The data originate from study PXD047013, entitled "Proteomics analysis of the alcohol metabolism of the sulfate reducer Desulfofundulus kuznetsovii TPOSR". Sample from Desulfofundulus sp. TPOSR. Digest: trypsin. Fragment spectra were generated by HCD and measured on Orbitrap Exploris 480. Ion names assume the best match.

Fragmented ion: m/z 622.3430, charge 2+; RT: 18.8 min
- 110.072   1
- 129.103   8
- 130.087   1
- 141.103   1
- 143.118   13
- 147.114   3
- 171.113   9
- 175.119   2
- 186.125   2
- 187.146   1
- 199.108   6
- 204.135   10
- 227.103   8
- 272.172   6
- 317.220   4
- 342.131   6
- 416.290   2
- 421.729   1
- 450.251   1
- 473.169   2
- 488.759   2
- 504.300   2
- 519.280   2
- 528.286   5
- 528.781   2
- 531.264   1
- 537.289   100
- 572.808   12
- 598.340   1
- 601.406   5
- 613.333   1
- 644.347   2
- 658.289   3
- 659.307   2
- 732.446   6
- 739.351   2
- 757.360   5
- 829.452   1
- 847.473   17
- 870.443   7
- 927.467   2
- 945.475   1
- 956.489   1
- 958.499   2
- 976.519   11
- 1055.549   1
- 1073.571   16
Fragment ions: 147.114 -> y1, 204.135 -> y2, 317.220 -> y3, 416.290 -> y4, 601.406 -> y6, 732.446 -> y7, 847.473 -> y8, 976.519 -> y9, 488.759 -> y9^2, 1073.571 -> y10, 537.289 -> y10^2, 572.808 -> y11^2, 171.113 -> b2, 927.467 -> b9, 129.103 -> y1-H2O, 130.087 -> y1-NH3, 186.125 -> y2-H2O, 958.499 -> y9-H2O, 528.286 -> y10-H2O^2, 528.781 -> y10-NH3^2, 143.118 -> a2, 613.333 -> prec-H2O^2, 199.108 -> internal PE-CO, 227.103 -> internal PE, 342.131 -> internal PED, 473.169 -> internal PEDM, 658.289 -> internal PEDMGK
Sequences that fit:
  VAPEDMGKVIGK (high)
Elemental formula: C54H94N14O17S | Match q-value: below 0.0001 | Order taken from the database: G7-K8